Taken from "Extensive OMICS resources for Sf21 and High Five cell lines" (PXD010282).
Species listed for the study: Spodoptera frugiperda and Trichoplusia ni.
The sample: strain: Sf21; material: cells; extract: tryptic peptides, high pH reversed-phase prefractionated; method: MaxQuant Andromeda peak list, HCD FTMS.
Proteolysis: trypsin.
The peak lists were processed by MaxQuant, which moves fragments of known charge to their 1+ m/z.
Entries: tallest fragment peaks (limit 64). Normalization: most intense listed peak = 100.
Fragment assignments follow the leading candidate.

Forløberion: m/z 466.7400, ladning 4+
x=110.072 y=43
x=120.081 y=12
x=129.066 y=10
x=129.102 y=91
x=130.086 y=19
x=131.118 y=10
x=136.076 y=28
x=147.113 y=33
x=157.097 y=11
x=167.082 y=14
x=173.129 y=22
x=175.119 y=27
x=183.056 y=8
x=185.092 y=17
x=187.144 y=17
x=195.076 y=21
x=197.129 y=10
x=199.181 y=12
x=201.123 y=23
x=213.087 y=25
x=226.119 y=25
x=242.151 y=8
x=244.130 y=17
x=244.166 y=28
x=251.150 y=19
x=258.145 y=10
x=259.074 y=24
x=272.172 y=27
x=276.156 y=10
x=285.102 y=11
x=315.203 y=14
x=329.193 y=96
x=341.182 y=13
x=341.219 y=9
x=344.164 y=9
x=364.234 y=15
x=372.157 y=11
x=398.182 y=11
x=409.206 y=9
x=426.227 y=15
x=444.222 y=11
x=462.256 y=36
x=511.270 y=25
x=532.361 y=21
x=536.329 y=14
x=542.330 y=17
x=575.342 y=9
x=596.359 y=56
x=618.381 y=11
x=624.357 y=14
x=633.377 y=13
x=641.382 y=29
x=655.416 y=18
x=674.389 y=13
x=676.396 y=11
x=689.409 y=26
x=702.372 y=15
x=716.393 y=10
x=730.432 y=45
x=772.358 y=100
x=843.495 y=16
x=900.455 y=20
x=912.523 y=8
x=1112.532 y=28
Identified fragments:
y1+ +R 175.119
y2+ +P 272.172
y3+ +G 329.193
y4+ +N(deam) 444.222
y8+ 772.358
y9+ +K 900.455
y11+ +PD 1112.532
b3+ +LLH 364.234
b4+ +M(ox) 511.270
b5+ +L 624.357
a2+ 199.181
a5+ 596.359
internal PDK 341.182
Imm-H 110.072
Proposed peptide: LLHM(ox)LQPDKPGSSN(deam)GPR
Confidence: almost certain, 98%
PTMs: oxidation on M4 and deamidation on N14
Elemental formula: C79H130N24O26S
Monoisotopic mass: 1862.9309 Da
Mass error: +0.0 ppm
Explained intensity: 35%
Order taken from the database: L1-H3, P7-D8, P10-S13